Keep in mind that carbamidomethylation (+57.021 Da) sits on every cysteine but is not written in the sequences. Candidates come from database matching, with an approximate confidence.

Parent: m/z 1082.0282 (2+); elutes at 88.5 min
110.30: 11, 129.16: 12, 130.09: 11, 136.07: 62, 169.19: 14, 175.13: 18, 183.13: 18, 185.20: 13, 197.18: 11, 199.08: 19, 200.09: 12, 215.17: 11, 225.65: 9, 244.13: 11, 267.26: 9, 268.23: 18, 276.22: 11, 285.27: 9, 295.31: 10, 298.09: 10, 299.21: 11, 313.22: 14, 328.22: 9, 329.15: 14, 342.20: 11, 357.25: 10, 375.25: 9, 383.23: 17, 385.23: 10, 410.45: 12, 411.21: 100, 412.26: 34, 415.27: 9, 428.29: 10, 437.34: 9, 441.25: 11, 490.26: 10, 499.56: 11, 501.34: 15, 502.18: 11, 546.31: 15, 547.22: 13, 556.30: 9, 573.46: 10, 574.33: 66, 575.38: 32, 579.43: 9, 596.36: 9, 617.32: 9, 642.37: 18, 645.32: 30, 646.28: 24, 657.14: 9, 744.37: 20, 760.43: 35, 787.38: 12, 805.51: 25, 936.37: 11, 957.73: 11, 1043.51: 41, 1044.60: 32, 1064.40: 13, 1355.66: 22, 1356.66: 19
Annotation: {"175.13": "y1 +R", "501.34": "y4 +NLV", "760.43": "y7 +SGD", "1043.51": "y10 +PSV", "579.43": "y11^2 +N", "1355.66": "y13 +PT", "298.09": "b2 +(-17.03)-QW", "411.21": "b3 +L", "574.33": "b4 +Y", "645.32": "b5 +A", "556.30": "b4-H2O", "383.23": "a3", "546.31": "a4", "617.32": "a5", "136.07": "immonium Y", "412.26": "b3+i", "575.38": "b4+i", "1044.60": "y10+i", "1356.66": "y13+i"}
Proposed peptide: (-17.03)-QWLYAYPTNPSVSGDNLVR
Estimated probability: 99%
Could also be: -
Mods: cyclisation to pyroglutamate on the N-terminus | Formula: C99H143N25O30 | Theoretical neutral mass: 2162.0433 Da | Matched intensity: 51% | From protein: Uncharacterized protein (SPN3US_0169, G5DER2) | Position in protein: 870-888 | Taxon: Salmonella phage | Neutral mass: 2162.042 Da | Residues the ladder does not order: Q1-W2, P7-T8, P10-V12, S13-D15, N16-V18

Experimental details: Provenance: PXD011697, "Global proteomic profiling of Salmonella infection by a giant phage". The sample material stems from Salmonella phage SPN3US. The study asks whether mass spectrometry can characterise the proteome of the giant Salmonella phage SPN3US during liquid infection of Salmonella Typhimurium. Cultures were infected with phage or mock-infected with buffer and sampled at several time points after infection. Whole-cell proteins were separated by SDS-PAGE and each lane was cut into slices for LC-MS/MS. The sample: material: cells; medium: M9CA medium with glucose. The peptides come from proteins digested with trypsin. MS instrument: Orbitrap Fusion Lumos. Fragment tolerance: 0.5 m/z.